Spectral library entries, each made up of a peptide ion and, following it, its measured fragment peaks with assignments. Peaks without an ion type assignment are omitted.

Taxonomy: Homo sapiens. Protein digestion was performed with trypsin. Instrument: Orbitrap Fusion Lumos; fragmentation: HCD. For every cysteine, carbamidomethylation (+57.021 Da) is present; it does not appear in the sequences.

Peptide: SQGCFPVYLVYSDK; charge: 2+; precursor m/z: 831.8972
120.0810/537 "immonium F"
129.1025/303 "y1-H2O+"
130.0864/133 "y1-NH3+"
136.0760/259 "immonium Y"
147.1131/163 "y1+"
216.0987/411 "b2+"
273.1199/282 "b3+"
433.1508/255 "b4+"
512.2371/300 "y4+"
611.3067/264 "y5+"
724.3907/360 "y6+"
887.4565/194 "y7+"
1083.5746/999 "y9+"
1230.6449/373 "y10+"
1447.7014/547 "y12+"
Estimated confidence: confident

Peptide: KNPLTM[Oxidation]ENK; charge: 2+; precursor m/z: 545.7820
129.1025/999 "y1-H2O+"
130.0861/48 "y1-NH3+"
147.1132/205 "y1+"
226.1194/336 "b2-NH3+"
243.1460/128 "b2+"
261.1565/125 "y2+"
513.7872/95 "prec-CH4SO++"
537.2712/91 "prec-NH3++"
784.4253/315 "y7-CH4SO+"
848.4229/513 "y7+"
962.4656/152 "y8+"
963.4689/169 "y8+ isotope"
Estimated confidence: confident